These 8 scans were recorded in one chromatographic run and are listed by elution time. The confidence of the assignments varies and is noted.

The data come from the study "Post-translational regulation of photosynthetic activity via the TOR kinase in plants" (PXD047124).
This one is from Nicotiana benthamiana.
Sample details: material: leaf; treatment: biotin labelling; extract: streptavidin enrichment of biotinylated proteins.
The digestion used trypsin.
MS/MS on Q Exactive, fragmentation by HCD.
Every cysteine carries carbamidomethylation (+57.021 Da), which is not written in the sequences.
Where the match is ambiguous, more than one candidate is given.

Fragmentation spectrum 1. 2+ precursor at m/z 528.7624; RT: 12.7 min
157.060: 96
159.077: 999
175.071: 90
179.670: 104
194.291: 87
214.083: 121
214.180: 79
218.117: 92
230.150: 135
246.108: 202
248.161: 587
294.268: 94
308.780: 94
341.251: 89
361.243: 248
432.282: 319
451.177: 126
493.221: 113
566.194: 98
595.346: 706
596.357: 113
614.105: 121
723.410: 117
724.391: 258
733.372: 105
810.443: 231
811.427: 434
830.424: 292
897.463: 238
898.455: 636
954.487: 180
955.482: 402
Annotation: 248.161 y2 +TK, 361.243 y3 +I, 432.282 y4 +A, 595.346 y5 +Y, 724.391 y6 +Q[+0.9840], 811.427 y7 +S, 898.455 y8 +S, 955.482 y9 +G, 159.077 b2 +TG, 246.108 b3 +S, 230.150 y2-H2O, 218.117 a3, 157.060 int SS-H2O, 175.071 int SS
Assignment: TGSSQ[+0.9840]YAITK (near certain)
Modified residues: deamidation on Q5
Molecular formula: C45H73N11O18
Precursor error: -3.1 ppm
Intensity explained: 68%
Bond coverage: 8 of 9

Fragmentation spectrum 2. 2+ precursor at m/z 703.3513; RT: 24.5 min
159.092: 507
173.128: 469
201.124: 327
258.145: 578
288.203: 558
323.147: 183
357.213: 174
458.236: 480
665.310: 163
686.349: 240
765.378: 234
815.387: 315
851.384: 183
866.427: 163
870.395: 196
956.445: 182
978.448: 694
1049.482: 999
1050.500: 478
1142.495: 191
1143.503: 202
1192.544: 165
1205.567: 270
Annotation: 458.236 y4, 686.349 y6 +EV, 815.387 y7 +Q[+0.9840], 978.448 y8 +Y, 1049.482 y9 +A, 1205.567 y11 +GV, 201.124 b2 +SL, 258.145 b3 +G, 357.213 b4 +V, 173.128 a2
Assignment: SLGVAYQ[+0.9840]EVPEGR (near certain)
Modified residues: deamidation on Q7
Molecular formula: C61H96N16O22
Precursor error: -0.3 ppm
Intensity explained: 57%
Bond coverage: 7 of 12

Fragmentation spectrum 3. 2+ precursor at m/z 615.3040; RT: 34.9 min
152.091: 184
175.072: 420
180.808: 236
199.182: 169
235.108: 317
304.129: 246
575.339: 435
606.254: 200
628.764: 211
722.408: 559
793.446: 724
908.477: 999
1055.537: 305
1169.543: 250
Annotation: 575.339 y5, 722.408 y6 +F, 793.446 y7 +A, 908.477 y8 +D, 1055.537 y9 +F, 175.072 b2 +SS, 304.129 b3-H2O, 235.108 int SF
Assignment: SSFDAFSQ[+0.9840]IVK (very likely)
Modified residues: deamidation on Q8
Molecular formula: C56H84N12O19
Precursor error: -3.3 ppm
Intensity explained: 76%
Bond coverage: 5 of 10

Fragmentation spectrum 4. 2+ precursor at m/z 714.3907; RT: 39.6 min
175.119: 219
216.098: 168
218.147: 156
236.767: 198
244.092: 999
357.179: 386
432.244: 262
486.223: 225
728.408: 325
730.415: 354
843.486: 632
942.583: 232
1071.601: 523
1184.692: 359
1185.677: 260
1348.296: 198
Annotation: 218.147 y2 +AK, 432.244 y4 +DV, 730.415 y7 +NAL, 843.486 y8 +L, 1071.601 y10 +Q[+0.9840]V, 1184.692 y11 +L, 244.092 b2 +DQ, 357.179 b3 +L, 486.223 b4 +Q[+0.9840], 216.098 a2
Assignment: DQLQ[+0.9840]VLNALDVAK (near certain)
Modified residues: deamidation on Q4
Molecular formula: C62H106N16O22
Precursor error: +0.1 ppm
Intensity explained: 74%
Bond coverage: 7 of 12

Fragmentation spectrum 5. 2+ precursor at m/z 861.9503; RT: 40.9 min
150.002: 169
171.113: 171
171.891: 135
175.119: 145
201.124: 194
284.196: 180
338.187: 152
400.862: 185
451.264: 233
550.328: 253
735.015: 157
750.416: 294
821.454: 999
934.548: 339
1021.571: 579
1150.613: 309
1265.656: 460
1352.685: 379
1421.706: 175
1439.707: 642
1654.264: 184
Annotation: 175.119 y1 +R, 338.187 y2 +Y, 451.264 y3 +L, 550.328 y4 +V, 750.416 y6 +AQ[+0.9840], 821.454 y7 +A, 934.548 y8 +I, 1021.571 y9 +S, 1150.613 y10 +E, 1265.656 y11 +D, 1352.685 y12 +S, 1439.707 y13 +S, 171.113 b2 +LG, 284.196 b3 +L, 1421.706 y13-H2O, 201.124 int LS
Assignment: LGLSSDESIAAQ[+0.9840]VLYR (very likely)
Modified residues: deamidation on Q12
Molecular formula: C75H123N19O27
Precursor error: +1.4 ppm
Intensity explained: 87%
Bond coverage: 13 of 15
Source protein: Translocase of chloroplast 159, chloroplastic-like (LOC107803552, A0A1S4B1W5)

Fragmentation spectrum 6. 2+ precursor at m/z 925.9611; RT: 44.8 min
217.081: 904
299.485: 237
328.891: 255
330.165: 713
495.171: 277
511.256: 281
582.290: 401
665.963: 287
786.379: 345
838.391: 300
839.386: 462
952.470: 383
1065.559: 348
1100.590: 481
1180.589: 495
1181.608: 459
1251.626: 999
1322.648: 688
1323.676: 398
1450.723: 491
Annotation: 582.290 y5, 839.386 y8 +N[+0.9840]AA, 952.470 y9 +L, 1065.559 y10 +L, 1180.589 y11 +D, 1251.626 y12 +A, 1322.648 y13 +A, 1450.723 y15 +GA, 217.081 b2 +SE, 330.165 b3 +L, 511.256 b6-H2O
Assignment: SELAGAAADLLN[+0.9840]AASQYGK (very likely)
Modified residues: deamidation on N12
Molecular formula: C79H127N21O30
Precursor error: +1.0 ppm
Intensity explained: 67%
Bond coverage: 10 of 18

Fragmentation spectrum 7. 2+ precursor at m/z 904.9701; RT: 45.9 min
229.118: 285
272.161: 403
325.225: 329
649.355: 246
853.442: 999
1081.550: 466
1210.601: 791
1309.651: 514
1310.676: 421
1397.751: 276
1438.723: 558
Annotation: 853.442 y7, 1081.550 y9 +DL, 1210.601 y10 +Q[+0.9840], 1309.651 y11 +V, 1438.723 y12 +E, 272.161 b3 +LGT, 229.118 int VE
Assignment: LGTVEVQ[+0.9840]DLPFFDTVK (toss-up); or IGTVEVQ[+0.9840]DLPFFDTVK (toss-up)
The I/L forms fit the peaks equally well.

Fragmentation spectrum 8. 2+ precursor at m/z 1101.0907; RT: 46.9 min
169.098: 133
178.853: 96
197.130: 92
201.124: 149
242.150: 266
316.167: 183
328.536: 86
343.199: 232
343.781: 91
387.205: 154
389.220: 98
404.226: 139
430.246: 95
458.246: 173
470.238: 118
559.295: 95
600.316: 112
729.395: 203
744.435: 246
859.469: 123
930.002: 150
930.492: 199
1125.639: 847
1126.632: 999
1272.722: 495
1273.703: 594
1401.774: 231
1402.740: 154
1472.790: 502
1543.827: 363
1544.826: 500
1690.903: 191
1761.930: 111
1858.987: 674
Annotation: 404.226 y4, 744.435 y8, 859.469 y9 +N[+0.9840], 1126.632 y12 +PGL, 1273.703 y13 +F, 1401.774 y14 +Q, 1472.790 y15 +A, 1543.827 y16 +A, 1690.903 y17 +F, 1761.930 y18 +A, 1858.987 y19 +P, 930.002 y19(2+), 242.150 b3 +AAV, 343.199 b4 +T, 729.395 b8, 387.205 y4-NH3, 169.098 int PA, 201.124 int VT, 316.167 int PAF, 1544.826 y16 isotope
Assignment: AAVTPAFAAQFPGLN[+0.9840]GLGLSAAR (near certain)
Modified residues: deamidation on N15
Molecular formula: C100H157N27O29
Precursor error: +1.3 ppm
Intensity explained: 69%
Bond coverage: 12 of 22